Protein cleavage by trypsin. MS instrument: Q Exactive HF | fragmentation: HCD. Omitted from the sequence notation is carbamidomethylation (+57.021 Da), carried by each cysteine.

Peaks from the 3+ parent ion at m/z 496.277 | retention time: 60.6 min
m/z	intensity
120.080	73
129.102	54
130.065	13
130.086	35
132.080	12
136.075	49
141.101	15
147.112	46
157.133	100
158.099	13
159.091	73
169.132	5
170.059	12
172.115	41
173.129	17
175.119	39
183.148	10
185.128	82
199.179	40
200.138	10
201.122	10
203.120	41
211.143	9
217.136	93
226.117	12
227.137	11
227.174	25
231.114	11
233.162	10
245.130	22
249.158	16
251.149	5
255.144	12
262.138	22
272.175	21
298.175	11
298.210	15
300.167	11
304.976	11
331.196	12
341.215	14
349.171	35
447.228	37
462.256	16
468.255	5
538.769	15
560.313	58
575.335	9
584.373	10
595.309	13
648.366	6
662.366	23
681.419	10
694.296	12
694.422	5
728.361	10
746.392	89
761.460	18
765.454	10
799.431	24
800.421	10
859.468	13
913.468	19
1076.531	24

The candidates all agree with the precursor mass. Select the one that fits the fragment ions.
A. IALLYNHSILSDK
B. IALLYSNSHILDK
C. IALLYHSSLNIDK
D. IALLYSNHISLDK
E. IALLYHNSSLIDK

Option A: IALLYNHSILSDK. b and y ions that find a matching peak: 13 for A, 8 for B, 8 for C, 10 for D and 10 for E.

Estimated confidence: 99%
Assigned peaks: y1 = 147.112, y2 = 262.138, y3 = 349.171, y4 = 462.256, y5 = 575.335, y6 = 662.366, y7 = 799.431, y8 = 913.468, y9 = 1076.531, y9++ = 538.769, y10++ = 595.309, b2 = 185.128, b3 = 298.210, y1-H2O = 129.102, y1-NH3 = 130.086, a2 = 157.133, immonium Y = 136.075